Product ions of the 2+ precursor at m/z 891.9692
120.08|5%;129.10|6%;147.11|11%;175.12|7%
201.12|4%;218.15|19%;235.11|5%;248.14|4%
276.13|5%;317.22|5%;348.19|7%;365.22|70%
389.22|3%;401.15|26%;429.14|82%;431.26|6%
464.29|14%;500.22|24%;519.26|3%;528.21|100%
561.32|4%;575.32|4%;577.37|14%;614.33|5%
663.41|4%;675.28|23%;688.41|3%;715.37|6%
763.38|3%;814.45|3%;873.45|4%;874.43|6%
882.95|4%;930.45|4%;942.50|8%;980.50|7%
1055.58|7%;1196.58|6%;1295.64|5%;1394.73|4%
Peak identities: 175.12 y1 +R, 614.33 y5, 715.37 y6 +T, 814.45 y7 +V, 942.50 y8 +Q, 1055.58 y9 +I, 882.95 p-H2O++
Shortlist:
1. GQSLDNLIQVTPEVNR: highly likely, 90%
Modified residues: none
Molecular formula: C75H127N23O27
Calculated monoisotopic mass: 1781.9272 Da
Mass error: -1.9 ppm
Backbone bonds with an ion: 6 of 15
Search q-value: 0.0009
Measured neutral mass: 1781.924 Da
Order not fixed by the main ion series: G1-L7, P12-N15

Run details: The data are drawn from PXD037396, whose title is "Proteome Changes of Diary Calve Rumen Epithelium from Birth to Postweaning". Source organism: Bos taurus. Sample details: strain: Holstein; material: rumen epithelium. Cleaved with trypsin. The spectra come from Q Exactive HF, and fragmentation was by HCD.